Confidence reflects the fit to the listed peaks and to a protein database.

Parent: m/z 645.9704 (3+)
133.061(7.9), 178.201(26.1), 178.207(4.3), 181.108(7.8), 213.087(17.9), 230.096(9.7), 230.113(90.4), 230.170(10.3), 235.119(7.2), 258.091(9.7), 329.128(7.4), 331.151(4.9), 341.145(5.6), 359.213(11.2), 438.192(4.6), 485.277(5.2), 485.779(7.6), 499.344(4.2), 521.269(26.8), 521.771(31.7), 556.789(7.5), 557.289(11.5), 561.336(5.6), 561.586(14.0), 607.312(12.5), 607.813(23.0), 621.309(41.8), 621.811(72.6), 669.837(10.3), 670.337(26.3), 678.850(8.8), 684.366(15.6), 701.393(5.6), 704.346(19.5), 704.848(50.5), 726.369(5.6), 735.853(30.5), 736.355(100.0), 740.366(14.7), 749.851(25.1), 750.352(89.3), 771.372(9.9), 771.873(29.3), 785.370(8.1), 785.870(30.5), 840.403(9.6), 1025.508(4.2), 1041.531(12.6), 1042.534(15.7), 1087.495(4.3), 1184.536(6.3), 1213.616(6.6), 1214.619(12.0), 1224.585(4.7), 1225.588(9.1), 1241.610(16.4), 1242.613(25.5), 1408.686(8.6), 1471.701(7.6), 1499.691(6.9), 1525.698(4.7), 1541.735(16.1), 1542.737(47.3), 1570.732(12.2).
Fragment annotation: 133.061 [y1], 230.113 [y2], 359.213 [b1], 701.393 [b3], 1041.531 [b6], 521.269 [b6++], 556.789 [b7++], 1241.610 [b8], 621.309 [b8++], 669.837 [b9++], 749.851 [b10++], 785.370 [b11++], 213.087 [y2-NH3], 684.366 [b3-NH3], 1224.585 [b8-NH3], 1213.616 [a8], 329.128 [int PC[Carbamidomethyl]A], 341.145 [int PQD], 230.170 [intact tag], 521.771 [b6++ isotope], 1042.534 [b6 isotope]
Interpretation: [TMT6plex]-EWRPQDAEPC[Carbamidomethyl]AHPN
Conf.: 99%
Intensity explained: 32%; Cleavages seen: 10 of 13; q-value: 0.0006; Source protein: Phosphoenolpyruvate carboxykinase, cytosolic [GTP] (Pck1, Q9Z2V4); Position in protein: 390-403

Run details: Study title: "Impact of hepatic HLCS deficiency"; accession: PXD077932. Material from Mus musculus was analysed. Experimental condition: run type: fraction series; material: liver; genotype: Hlcs floxed; time: 24 h fasted; tmt mix: eGFP-injected control and iCre-injected Hlcs liver knockout; fraction: 11. Proteolysis: trypsin. Peptides were fragmented with HCD and the spectra were recorded on Orbitrap Fusion Lumos.